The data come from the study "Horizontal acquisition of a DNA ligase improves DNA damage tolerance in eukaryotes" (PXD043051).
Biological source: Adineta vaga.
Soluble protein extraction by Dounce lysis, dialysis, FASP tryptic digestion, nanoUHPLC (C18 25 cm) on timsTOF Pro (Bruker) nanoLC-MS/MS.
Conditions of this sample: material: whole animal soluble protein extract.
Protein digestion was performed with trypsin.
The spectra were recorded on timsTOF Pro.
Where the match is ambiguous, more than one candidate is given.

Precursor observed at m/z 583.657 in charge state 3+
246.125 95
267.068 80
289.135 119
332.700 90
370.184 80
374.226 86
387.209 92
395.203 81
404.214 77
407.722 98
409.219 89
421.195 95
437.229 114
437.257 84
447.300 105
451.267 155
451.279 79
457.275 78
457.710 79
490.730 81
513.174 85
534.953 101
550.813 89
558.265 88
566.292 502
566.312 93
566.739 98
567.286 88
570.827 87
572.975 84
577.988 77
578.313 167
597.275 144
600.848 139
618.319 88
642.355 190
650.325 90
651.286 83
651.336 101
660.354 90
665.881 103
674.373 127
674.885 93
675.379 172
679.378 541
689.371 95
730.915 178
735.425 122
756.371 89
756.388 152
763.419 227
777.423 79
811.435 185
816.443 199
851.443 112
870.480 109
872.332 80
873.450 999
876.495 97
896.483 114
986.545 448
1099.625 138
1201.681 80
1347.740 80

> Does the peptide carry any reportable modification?
Yes, as follows: carbamidomethylation on C2.

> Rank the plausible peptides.
KC[Carbamidomethyl]LFTLLGHLDYIR (confidence 99%)

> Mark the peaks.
{"b(2)": 289.135, "a(3)": 374.226, "y(7)++": 437.229, "y(3)": 451.267, "y(4)": 566.292, "p-NH3+++": 577.988, "y(10)++": 600.848, "b(5)": 650.325, "y(11)++": 674.373, "y(5)": 679.378, "y(12)++": 730.915, "a(6)": 735.425, "b(6)": 763.419, "y(6)": 816.443, "y(7)": 873.450, "b(7)": 876.495, "y(8)": 986.545, "y(9)": 1099.625, "y(11)": 1347.740}

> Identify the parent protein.
Coatomer subunit alpha (XAT740_LOCUS15964, A0A814KRY4, Adineta ricciae), residues 84 to 97; number of other genes with the same peptide: 11.

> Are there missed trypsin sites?
1 found, after K1.

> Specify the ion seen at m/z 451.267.
What appears at m/z 451.267 is y(3), namely the last 3 residues (YIR), charge 1+.